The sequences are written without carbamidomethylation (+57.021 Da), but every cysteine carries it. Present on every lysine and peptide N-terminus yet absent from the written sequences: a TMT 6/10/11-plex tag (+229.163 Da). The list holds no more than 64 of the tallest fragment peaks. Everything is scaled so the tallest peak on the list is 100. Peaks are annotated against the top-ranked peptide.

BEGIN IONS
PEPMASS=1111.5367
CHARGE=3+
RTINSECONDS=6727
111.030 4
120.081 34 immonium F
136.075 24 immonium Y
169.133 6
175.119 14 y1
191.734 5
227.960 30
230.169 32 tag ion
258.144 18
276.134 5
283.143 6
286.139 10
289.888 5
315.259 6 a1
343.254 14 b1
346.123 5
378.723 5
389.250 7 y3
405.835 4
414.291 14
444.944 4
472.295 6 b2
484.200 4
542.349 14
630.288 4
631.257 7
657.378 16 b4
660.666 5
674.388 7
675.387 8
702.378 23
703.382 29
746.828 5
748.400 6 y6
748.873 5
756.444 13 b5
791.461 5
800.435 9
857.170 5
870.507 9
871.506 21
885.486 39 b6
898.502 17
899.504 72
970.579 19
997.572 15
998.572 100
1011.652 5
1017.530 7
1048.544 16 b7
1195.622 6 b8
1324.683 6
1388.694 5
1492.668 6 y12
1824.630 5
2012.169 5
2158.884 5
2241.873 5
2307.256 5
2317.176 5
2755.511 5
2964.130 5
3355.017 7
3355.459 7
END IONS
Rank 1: LENAVEYFQLFADADDVDNWMLDTLR
Match confidence: 90%
Formula: C147[13C]4H223N34[15N]O48S
Matched intensity: 29%
Backbone bonds with an ion: 11 of 25
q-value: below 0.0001
From protein: Spectrin beta chain (beta-Spec, Q00963)
Position in protein: 737-762
Protein's organism: Drosophila melanogaster
Observed mass: 3331.588 Da
Stretches of unproven order: N3-A4, Q9-A14, D15-W20, M21-D23, T24-L25

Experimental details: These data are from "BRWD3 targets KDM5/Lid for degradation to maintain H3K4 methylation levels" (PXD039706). The sample comes from Drosophila melanogaster. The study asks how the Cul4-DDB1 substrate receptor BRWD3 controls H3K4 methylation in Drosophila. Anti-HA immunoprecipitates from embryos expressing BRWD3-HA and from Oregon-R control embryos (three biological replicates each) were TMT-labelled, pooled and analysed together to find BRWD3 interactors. Sample details: material: embryos; time: 18-24 h after egg laying; extract: anti-HA immunoprecipitation; mixed conditions: BRWD3-HA IP and Oregon-R control IP, 3 replicates each. Proteins were proteolysed with trypsin. MS/MS on Orbitrap Fusion, fragmentation by HCD.